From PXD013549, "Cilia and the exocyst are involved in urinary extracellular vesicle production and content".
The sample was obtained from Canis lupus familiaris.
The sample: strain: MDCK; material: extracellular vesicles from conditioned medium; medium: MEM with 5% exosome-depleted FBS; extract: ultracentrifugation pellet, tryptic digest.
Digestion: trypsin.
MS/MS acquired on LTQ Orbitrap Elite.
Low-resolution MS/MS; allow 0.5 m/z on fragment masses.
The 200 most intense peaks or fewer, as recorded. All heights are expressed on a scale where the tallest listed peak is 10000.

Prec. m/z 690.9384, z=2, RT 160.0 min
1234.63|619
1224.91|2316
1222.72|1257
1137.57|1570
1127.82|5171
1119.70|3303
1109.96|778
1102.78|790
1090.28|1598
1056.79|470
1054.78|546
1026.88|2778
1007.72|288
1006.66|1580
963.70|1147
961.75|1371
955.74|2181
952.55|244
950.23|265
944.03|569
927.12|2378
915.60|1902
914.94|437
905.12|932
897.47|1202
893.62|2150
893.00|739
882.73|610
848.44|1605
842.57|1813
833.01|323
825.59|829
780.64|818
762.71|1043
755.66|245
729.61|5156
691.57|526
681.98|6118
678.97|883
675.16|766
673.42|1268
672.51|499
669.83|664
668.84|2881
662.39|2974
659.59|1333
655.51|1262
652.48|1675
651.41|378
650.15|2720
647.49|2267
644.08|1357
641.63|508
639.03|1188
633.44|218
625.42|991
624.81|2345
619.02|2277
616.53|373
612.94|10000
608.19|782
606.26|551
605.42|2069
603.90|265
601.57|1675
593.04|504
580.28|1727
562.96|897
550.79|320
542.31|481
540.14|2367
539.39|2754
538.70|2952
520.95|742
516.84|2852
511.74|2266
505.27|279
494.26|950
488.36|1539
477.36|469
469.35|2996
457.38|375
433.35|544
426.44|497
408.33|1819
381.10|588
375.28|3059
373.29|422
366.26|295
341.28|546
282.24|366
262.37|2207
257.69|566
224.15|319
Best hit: (cam)-VPTALLQLLLSR
Confidence: 85%
Calculated monoisotopic mass: 1379.8500 Da; Mass error: +8.8 ppm; Share of listed intensity explained: 44%; Bonds covered: 10 of 11; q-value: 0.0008; Organism: Canis lupus; Measured neutral mass: 1379.862 Da; Stretches of unproven order: S11-R12
Marked peaks: {"612.94": "y11^2", "681.98": "prec-H2O^2", "1127.82": "y10", "729.61": "y6", "1119.70": "b10", "375.28": "y3", "1026.88": "y9", "539.39": "b5", "1224.91": "y11", "262.37": "y2", "955.74": "y8", "893.62": "b8", "408.33": "b4-H2O", "842.57": "y7", "601.57": "y5", "652.48": "b6", "1006.66": "b9", "488.36": "y4", "825.59": "y7-NH3", "780.64": "b7", "1102.78": "b10-NH3", "426.44": "b4", "1007.72": "b9+i"}